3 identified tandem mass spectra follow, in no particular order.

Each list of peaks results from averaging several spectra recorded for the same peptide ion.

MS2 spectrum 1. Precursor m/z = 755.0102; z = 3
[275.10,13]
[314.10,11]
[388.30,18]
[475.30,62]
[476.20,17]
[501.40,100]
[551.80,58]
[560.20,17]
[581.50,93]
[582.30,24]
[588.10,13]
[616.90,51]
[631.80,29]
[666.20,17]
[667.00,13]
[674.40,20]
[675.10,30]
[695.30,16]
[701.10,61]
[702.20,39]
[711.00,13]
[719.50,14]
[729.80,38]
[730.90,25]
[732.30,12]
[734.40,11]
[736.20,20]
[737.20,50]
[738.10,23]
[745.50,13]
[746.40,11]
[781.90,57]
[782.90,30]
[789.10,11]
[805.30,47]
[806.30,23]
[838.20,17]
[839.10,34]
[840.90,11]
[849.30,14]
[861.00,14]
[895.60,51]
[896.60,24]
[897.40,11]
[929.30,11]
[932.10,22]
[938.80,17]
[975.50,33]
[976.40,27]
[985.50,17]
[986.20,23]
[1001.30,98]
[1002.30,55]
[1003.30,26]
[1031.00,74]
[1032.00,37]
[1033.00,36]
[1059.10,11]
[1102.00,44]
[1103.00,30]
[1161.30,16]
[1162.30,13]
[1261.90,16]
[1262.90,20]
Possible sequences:
1. C[Pyro-carbamidomethyl]VAC[Carbamidomethyl]NLC[Carbamidomethyl]AVAC[Carbamidomethyl]PVGC[Carbamidomethyl]ISLQK (high)
Mods: cyclised carbamidomethylation on C1, carbamidomethylation on C4, carbamidomethylation on C7, carbamidomethylation on C11 and carbamidomethylation on C15 | Calculated monoisotopic mass: 2262.0088 Da
Marked peaks: 275.10 (y2); 388.30 (y3); 475.30 (y4); 805.30 (y7); 1001.30 (y9); 1161.30 (y10); 581.50 (y10++); 616.90 (y11++); 666.20 (y12++); 781.90 (y14++); 895.60 (y16++); 975.50 (y17++); 314.10 (b3); 701.10 (b6); 861.00 (b7); 932.10 (b8); 551.80 (b10++); 631.80 (b11++); 729.80 (b13++); 1059.10 (b19++); 929.30 (b17-H2O++); 588.10 (y5 or b5); 838.20 (y15++ or b15++); 476.20 (y4 M+1); 806.30 (y7 M+1); 1002.30 (y9 M+1); 1162.30 (y10 M+1)

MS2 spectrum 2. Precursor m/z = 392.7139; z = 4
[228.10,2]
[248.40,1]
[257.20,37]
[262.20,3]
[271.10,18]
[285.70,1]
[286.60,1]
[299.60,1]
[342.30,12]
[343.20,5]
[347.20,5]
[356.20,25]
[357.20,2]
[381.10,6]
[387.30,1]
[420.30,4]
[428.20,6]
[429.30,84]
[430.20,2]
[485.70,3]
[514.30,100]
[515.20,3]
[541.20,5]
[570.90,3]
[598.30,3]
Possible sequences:
1. AREALGLPHSDVFR (high)
Mods: none | Calculated monoisotopic mass: 1566.8267 Da
Marked peaks: 429.30 (y7++); 485.70 (y8++); 514.30 (y9++); 570.90 (y10++); 228.10 (b2); 428.20 (b4); 541.20 (b5); 271.10 (b5++); 598.30 (b6); 356.20 (b7++); 420.30 (y7-H2O++); 347.20 (b7-H2O++)

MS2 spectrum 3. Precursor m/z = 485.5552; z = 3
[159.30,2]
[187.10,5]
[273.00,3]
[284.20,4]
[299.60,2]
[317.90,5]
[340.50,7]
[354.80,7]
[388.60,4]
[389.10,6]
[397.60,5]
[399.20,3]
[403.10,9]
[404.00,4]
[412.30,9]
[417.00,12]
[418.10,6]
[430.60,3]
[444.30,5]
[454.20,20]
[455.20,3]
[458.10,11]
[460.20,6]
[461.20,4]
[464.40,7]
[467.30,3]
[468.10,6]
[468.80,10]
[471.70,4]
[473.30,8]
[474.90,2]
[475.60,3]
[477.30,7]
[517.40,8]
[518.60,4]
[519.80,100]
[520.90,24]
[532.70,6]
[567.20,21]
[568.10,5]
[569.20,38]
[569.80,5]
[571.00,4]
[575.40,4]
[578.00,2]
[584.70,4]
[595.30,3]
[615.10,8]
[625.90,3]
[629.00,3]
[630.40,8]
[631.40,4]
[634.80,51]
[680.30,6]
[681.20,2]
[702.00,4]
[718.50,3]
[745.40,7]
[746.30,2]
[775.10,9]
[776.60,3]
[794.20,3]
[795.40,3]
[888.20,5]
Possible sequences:
1. DAMVPM[Oxidation]GGLLC[Carbamidomethyl]M[Oxidation]K (high)
Mods: oxidation on M6, carbamidomethylation on C11 and oxidation on M12 | Calculated monoisotopic mass: 1453.6438 Da
Marked peaks: 454.20 (y3); 567.20 (y4); 680.30 (y5); 794.20 (y7); 519.80 (y9++); 569.20 (y10++); 634.80 (y11++); 187.10 (b2); 417.00 (b4); 775.10 (b8); 888.20 (b9); 455.20 (y3 M+1); 568.10 (y4 M+1); 681.20 (y5 M+1)

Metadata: The sample originates from Escherichia coli. Fragmentation type: CID. MS2 resolution: low (0.5 m/z tolerance).